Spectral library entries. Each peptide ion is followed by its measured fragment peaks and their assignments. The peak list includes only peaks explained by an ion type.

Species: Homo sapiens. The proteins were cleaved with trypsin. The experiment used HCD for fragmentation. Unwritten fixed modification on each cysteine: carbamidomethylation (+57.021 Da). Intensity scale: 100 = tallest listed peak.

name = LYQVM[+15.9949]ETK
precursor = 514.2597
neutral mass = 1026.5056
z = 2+
peak_mz | Relative (%) | label
101.072 | 14 | immonium Q
129.103 | 14 | y1-H2O
130.086 | 7 | y1-NH3
136.076 | 81 | immonium Y
147.113 | 12 | y1
248.160 | 9 | y2
249.160 | 100 | a2
277.155 | 19 | b2
292.130 | 7 | YQ internal
367.181 | 9 | y6-H2O^2
405.214 | 6 | b3
457.718 | 8 | y7^2
524.238 | 19 | y4
623.306 | 35 | y5
687.367 | 28 | y6-CH4SO
733.355 | 10 | y6-H2O
734.342 | 28 | y6-NH3
751.365 | 59 | y6
914.431 | 26 | y7
Certainty: 99%

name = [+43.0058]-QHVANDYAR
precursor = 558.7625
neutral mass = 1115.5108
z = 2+
peak_mz | Relative (%) | label
209.139 | 10 | HV-CO internal
237.133 | 9 | HV internal
292.103 | 25 | b2-NH3
309.130 | 38 | b2
380.202 | 3 | a3
391.171 | 6 | b3-NH3
408.197 | 9 | b3
409.219 | 22 | y3
473.229 | 46 | y8^2
524.245 | 4 | y4
550.248 | 27 | precursor-NH3^2
638.287 | 17 | y5
692.299 | 4 | y6-NH3
709.324 | 100 | y6
808.392 | 68 | y7
945.448 | 9 | y8
Certainty: 99%